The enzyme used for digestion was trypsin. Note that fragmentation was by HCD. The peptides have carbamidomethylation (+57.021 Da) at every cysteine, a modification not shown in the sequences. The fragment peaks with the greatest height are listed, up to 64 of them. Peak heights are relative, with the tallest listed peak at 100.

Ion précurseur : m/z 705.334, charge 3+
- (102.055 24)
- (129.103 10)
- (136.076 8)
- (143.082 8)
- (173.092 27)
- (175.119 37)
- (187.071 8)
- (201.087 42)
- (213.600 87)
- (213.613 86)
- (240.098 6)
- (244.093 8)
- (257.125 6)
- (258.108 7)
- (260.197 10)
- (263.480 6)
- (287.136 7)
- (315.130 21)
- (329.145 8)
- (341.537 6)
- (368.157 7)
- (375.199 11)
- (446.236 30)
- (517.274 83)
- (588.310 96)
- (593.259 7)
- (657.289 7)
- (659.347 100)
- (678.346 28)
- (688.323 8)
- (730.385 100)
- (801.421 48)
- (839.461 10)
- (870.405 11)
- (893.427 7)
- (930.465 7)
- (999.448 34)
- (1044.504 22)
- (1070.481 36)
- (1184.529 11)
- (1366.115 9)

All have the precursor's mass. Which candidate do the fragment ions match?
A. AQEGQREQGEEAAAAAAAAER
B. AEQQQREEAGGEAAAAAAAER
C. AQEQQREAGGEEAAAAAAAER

B, namely AEQQQREEAGGEAAAAAAAER. Matched b and y ions per candidate: 12 for A, 18 for B and 14 for C.

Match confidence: firm
Fragment matches: E immonium at 102.055; internal-AA at 143.082; a2+ at 173.092; y1+ at 175.119; internal-GE at 187.071; b2+ at 201.087; internal-EQ-H2O at 240.098; internal-GGE at 244.093; internal-QQ at 257.125; internal-EQ at 258.108; y2-NH3+ at 287.136; internal-EAGG at 315.130; b3+ at 329.145; y3+ at 375.199; y4+ at 446.236; y5+ at 517.274; y6+ at 588.310; b12++ at 657.289; y7+ at 659.347; y8+ at 730.385; y9+ at 801.421; b7+ at 870.405; y18++ at 893.427; y10+ at 930.465; b8+ at 999.448; y12+ at 1044.504; b9+ at 1070.481; b11+ at 1184.529